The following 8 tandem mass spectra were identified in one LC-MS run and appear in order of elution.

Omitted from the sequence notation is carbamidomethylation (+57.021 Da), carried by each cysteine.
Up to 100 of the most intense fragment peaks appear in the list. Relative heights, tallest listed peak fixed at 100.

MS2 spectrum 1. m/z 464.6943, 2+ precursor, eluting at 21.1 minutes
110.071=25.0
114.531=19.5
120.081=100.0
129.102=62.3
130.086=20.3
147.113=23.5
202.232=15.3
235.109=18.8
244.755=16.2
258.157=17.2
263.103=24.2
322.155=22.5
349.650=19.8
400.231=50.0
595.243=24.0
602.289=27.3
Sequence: FDASADM[Oxidation]R
How sure: fairly high, 90%
Other contenders: n/a
Elemental formula: C37H57N11O15S; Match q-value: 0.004; From protein: ABC-type transporter, periplasmic component: HAAT family (Rmet_0920, Q1LPX0); Species: Cupriavidus metallidurans; Measured neutral mass: 927.374 Da
Annotated peaks: [(322.155, "y2"), (595.243, "y5"), (263.103, "b2"), (258.157, "y2-CH4SO"), (602.289, "y6-CH4SO"), (235.109, "a2"), (120.081, "imm F")]

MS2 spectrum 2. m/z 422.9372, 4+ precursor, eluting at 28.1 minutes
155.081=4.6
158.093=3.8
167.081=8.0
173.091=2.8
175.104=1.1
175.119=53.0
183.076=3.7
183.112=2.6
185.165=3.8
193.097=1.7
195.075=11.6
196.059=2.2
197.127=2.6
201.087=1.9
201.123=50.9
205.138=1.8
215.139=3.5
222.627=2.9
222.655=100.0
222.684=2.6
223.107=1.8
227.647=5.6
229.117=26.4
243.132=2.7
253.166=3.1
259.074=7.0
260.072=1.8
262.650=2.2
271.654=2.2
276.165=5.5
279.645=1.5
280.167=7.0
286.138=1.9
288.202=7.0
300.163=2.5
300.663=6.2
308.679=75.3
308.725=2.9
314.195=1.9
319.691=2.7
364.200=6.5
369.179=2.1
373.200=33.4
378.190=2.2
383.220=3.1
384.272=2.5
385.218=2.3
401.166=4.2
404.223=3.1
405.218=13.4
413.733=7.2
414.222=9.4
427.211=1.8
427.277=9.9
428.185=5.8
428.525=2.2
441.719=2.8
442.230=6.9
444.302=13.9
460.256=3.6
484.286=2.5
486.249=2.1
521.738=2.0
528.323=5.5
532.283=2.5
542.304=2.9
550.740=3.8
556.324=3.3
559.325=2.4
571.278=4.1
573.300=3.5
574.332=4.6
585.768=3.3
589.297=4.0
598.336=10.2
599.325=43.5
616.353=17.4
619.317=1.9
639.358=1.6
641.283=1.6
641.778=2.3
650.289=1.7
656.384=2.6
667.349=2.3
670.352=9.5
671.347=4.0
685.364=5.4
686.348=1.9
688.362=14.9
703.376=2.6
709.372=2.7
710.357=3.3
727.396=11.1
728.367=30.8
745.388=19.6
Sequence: EM[Oxidation]LEAGCHFGHQTR
How sure: fairly high, 90%
Other contenders: n/a
Elemental formula: C69H105N23O23S2; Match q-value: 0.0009; From protein: Small ribosomal subunit protein uS2 (rpsB, Q1LNF8); Species: Cupriavidus metallidurans; Measured neutral mass: 1687.720 Da
Annotated peaks: [(175.119, "y1"), (276.165, "y2"), (404.223, "y3"), (745.388, "y6"), (441.719, "y7(2+)"), (521.738, "y8(2+)"), (585.768, "y10(2+)"), (650.289, "y11(2+)"), (158.093, "y1-NH3"), (641.283, "y11-H2O(2+)"), (641.778, "y11-NH3(2+)"), (259.074, "b2-H2O")]

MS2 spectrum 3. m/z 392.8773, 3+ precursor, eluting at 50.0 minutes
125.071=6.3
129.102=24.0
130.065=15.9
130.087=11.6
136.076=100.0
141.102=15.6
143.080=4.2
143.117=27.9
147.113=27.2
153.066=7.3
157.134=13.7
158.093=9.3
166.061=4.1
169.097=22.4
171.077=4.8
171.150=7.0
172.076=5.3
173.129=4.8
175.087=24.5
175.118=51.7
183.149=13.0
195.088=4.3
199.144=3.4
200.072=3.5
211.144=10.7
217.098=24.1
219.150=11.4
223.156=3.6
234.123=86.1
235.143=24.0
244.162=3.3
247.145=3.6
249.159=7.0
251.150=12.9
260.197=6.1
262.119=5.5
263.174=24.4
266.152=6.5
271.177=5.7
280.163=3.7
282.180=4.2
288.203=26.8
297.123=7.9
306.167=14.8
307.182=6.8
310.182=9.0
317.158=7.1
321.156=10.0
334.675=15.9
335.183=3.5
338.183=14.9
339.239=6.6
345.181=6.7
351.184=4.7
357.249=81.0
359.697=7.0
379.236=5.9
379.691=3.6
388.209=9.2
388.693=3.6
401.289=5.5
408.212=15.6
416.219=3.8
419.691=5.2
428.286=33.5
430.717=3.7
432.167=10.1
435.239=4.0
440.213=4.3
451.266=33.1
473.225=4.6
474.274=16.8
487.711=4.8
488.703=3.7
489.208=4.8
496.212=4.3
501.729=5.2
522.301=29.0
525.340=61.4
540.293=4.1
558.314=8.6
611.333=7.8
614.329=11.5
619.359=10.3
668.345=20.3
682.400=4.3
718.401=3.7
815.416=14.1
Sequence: YVVFGHGEIR
How sure: high, 99%
Other contenders: n/a
Elemental formula: C55H81N15O14; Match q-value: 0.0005; From protein: Gamma-glutamyl phosphate reductase (proA, Q1LJ33); Species: Cupriavidus metallidurans; Measured neutral mass: 1175.610 Da
Annotated peaks: [(175.118, "y1"), (288.203, "y2"), (474.274, "y4"), (611.333, "y5"), (306.167, "y5(2+)"), (668.345, "y6"), (334.675, "y6(2+)"), (815.416, "y7"), (408.212, "y7(2+)"), (158.093, "y1-NH3"), (271.177, "y2-NH3"), (235.143, "a2"), (136.076, "imm Y")]

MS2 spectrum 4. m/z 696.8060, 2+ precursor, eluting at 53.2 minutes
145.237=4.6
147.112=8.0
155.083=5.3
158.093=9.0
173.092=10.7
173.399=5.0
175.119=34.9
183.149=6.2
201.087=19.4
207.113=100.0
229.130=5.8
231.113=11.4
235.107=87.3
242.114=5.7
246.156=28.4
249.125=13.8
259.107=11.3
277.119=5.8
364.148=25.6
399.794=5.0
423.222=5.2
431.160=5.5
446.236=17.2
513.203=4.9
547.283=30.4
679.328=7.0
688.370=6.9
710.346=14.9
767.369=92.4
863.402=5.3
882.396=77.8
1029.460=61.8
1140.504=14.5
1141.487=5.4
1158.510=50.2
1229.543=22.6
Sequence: YAEFDGYTAEAR
How sure: high, 99%
Other contenders: n/a
Elemental formula: C62H85N15O22; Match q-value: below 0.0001; From protein: Probable ATP-binding protein YbiT (Rmet_1575, Q1LN18); Species: Cupriavidus metallidurans; Measured neutral mass: 1391.597 Da
Annotated peaks: [(175.119, "y1"), (246.156, "y2"), (446.236, "y4"), (547.283, "y5"), (710.346, "y6"), (767.369, "y7"), (882.396, "y8"), (1029.460, "y9"), (1158.510, "y10"), (1229.543, "y11"), (235.107, "b2"), (364.148, "b3"), (158.093, "y1-NH3"), (229.130, "y2-NH3"), (1140.504, "y10-H2O"), (1141.487, "y10-NH3"), (207.113, "a2"), (155.083, "int TA-H2O"), (173.092, "int TA"), (201.087, "int AE"), (249.125, "int EF-CO"), (259.107, "int EF-H2O"), (277.119, "int EF")]

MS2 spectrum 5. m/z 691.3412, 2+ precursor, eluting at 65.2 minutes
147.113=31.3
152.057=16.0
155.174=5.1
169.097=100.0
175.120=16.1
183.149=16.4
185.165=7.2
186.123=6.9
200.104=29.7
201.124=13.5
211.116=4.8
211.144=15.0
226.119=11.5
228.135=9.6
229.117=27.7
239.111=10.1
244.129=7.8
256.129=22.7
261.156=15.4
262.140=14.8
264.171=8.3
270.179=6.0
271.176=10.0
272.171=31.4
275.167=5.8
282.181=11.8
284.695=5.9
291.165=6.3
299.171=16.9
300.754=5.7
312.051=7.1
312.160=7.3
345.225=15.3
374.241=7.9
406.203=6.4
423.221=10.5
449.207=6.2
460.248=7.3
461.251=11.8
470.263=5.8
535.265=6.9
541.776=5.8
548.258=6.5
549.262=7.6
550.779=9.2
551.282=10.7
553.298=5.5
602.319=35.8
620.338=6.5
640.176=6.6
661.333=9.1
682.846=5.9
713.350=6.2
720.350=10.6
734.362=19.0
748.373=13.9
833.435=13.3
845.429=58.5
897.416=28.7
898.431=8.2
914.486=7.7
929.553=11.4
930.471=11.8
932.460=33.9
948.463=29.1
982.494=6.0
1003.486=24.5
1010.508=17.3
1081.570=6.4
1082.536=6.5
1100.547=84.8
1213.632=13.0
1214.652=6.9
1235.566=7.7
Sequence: RDWYVIDATDK
How sure: fairly high, 90%
Other contenders: n/a
Elemental formula: C62H92N16O20; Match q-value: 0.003; From protein: Large ribosomal subunit protein uL13 (rplM, Q1LRD0); Species: Cupriavidus metallidurans; Measured neutral mass: 1380.668 Da
Annotated peaks: [(147.113, "y1"), (262.140, "y2"), (549.262, "y5"), (720.350, "b5"), (833.435, "b6"), (948.463, "b7"), (1235.566, "b10"), (244.129, "y2-H2O")]

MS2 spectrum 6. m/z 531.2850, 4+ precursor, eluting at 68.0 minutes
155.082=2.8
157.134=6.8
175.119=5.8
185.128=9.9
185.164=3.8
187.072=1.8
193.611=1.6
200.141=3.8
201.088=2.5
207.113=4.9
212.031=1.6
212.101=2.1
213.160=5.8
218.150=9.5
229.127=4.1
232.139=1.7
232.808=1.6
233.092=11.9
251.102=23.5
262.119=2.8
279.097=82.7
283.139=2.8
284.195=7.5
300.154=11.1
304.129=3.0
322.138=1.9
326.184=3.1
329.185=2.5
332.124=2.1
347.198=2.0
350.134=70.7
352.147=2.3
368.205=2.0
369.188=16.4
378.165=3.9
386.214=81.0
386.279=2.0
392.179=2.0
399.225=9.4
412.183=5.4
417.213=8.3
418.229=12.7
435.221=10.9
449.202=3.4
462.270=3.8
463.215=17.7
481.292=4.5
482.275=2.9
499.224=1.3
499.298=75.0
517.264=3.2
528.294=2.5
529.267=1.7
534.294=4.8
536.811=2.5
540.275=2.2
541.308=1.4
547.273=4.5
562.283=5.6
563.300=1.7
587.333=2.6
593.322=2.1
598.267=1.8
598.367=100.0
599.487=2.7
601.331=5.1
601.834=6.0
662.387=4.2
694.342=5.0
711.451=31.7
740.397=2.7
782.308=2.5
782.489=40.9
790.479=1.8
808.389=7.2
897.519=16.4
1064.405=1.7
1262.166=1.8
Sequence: KAYVSLKPGQEINFEAEAK
How sure: fairly high, 90%
Other contenders: n/a
Elemental formula: C96H152N24O30; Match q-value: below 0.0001; From protein: Large ribosomal subunit protein uL23 (rplW, Q1LI39); Species: Cupriavidus metallidurans; Measured neutral mass: 2121.111 Da
Annotated peaks: [(218.150, "y2"), (418.229, "y4"), (547.273, "y5"), (694.342, "y6"), (808.389, "y7"), (200.141, "b2"), (462.270, "b4"), (662.387, "b6"), (790.479, "b7"), (536.811, "b10(2+)"), (601.331, "b11(2+)"), (329.185, "y3-H2O"), (529.267, "y5-H2O"), (528.294, "b10-NH3(2+)"), (601.834, "b11(2+)+i")]
Probably mixed in: YDALVIPGGR (2+), giving y1 175.119, y2 232.139, b2 279.097, b3 350.134, y4 386.214, b4 463.215, y5 499.298, b5 562.283, y6 598.367, y7 711.451, y8 782.489, y9 897.519

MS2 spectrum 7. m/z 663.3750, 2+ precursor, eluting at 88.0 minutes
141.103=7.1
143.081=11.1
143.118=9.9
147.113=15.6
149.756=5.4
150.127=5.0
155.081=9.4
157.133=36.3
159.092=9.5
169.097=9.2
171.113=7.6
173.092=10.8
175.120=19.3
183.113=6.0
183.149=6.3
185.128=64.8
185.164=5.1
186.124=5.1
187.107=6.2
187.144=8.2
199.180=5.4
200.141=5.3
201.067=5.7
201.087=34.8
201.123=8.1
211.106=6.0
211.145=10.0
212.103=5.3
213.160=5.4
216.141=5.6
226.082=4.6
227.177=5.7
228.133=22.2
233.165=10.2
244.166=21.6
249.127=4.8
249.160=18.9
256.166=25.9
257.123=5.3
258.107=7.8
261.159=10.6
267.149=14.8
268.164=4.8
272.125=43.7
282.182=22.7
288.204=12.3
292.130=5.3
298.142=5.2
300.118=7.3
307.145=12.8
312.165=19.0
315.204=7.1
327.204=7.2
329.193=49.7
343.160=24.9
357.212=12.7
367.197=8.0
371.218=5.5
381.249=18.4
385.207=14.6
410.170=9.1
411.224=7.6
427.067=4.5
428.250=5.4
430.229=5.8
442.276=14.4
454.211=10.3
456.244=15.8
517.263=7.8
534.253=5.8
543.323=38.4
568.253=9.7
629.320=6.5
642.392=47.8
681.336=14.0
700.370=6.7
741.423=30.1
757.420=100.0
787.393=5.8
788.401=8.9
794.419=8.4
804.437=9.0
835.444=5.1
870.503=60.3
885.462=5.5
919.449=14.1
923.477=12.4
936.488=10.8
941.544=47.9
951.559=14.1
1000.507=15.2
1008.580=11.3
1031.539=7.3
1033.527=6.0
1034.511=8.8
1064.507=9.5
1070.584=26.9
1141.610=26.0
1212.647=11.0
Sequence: LAAEAIDVTLPGR
How sure: high, 99%
Other contenders: n/a
Elemental formula: C58H100N16O19; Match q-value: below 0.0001; From protein: Phenylalanine--tRNA ligase alpha subunit (pheS, Q1LP76); Species: Cupriavidus metallidurans; Measured neutral mass: 1324.735 Da
Annotated peaks: [(175.120, "y1"), (329.193, "y3"), (442.276, "y4"), (543.323, "y5"), (642.392, "y6"), (757.420, "y7"), (870.503, "y8"), (941.544, "y9"), (1070.584, "y10"), (1141.610, "y11"), (1212.647, "y12"), (185.128, "b2"), (256.166, "b3"), (385.207, "b4"), (456.244, "b5"), (312.165, "y3-NH3"), (367.197, "b4-H2O"), (157.133, "a2"), (357.212, "a4"), (428.250, "a5"), (143.081, "int AA"), (155.081, "int PG"), (173.092, "int AE-CO"), (183.113, "int VT-H2O"), (183.149, "int LP-CO"), (201.087, "int AE"), (201.123, "int VT"), (211.145, "int LP"), (268.164, "int LPG"), (272.125, "int AAE"), (343.160, "int AAEA")]
Probably mixed in: IYQEIINFCK (2+), giving y1 147.113, y2 307.145, y3 454.211, b4 534.253, y4 568.253, y5 681.336, y6 794.419

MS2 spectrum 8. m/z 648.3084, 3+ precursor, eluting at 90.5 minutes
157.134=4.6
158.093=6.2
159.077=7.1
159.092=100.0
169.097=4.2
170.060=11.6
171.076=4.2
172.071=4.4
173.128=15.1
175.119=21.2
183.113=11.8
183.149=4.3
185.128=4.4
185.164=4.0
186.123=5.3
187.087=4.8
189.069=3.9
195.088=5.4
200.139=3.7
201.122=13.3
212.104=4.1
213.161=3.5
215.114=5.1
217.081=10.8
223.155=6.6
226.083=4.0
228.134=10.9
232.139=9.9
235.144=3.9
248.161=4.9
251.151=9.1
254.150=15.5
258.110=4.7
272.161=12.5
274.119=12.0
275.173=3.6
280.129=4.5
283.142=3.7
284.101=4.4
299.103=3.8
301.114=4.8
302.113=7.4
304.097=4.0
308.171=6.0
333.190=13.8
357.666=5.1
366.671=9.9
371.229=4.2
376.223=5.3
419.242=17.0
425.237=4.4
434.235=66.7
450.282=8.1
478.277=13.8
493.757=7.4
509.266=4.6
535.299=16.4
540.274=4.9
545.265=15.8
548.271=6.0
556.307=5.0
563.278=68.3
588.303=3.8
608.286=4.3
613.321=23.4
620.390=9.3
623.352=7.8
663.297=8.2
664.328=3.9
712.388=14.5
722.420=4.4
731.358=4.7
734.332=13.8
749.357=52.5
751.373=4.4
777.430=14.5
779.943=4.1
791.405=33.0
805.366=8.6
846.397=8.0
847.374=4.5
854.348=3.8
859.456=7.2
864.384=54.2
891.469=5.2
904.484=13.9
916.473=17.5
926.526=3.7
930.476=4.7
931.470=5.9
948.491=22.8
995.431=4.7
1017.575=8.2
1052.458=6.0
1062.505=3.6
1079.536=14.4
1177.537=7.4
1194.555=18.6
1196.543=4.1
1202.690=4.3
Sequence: GGLLHGIENGMDWETTGR
How sure: high, 99%
Other contenders: n/a
Elemental formula: C82H127N25O28S; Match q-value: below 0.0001; From protein: Carbohydrate kinase, PfkB family (Rmet_3069, Q1LIT5); Species: Cupriavidus metallidurans; Measured neutral mass: 1941.903 Da
Annotated peaks: [(175.119, "y1"), (232.139, "y2"), (333.190, "y3"), (434.235, "y4"), (563.278, "y5"), (749.357, "y6"), (864.384, "y7"), (995.431, "y8"), (1052.458, "y9"), (228.134, "b3"), (478.277, "b5"), (535.299, "b6"), (777.430, "b8"), (891.469, "b9"), (948.491, "b10"), (1079.536, "b11"), (540.274, "b11(2+)"), (1194.555, "b12"), (158.093, "y1-NH3"), (215.114, "y2-NH3"), (545.265, "y5-H2O"), (366.671, "y6-NH3(2+)"), (930.476, "b10-H2O"), (931.470, "b10-NH3"), (1062.505, "b11-NH3"), (1177.537, "b12-NH3"), (200.139, "a3"), (450.282, "a5"), (159.077, "int TG"), (172.071, "int NG"), (189.069, "int GM"), (195.088, "int HG"), (223.155, "int LH-CO"), (251.151, "int LH"), (274.119, "int DW-CO"), (301.114, "int ENG"), (302.113, "int DW"), (304.097, "int GMD"), (308.171, "int LHG"), (159.092, "imm W")]

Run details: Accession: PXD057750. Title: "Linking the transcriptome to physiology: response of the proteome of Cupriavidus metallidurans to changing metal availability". Species: Cupriavidus metallidurans CH34. Cupriavidus metallidurans CH34 and its plasmid-free derivative AE104 were challenged with a toxic metal mix or starved of metals with EDTA and compared with untreated controls. Label-free bottom-up proteomics measured the proteome changes after 3 hours (1.5 cell duplications), in soluble and membrane fractions. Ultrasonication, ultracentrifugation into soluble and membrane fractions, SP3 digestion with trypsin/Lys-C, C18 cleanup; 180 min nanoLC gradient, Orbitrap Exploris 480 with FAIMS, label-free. Sample conditions: medium: Tris-buffered mineral salt medium with sodium gluconate. Peptides were produced with trypsin as the protease. Fragmentation: HCD; instrument: Orbitrap Exploris 480.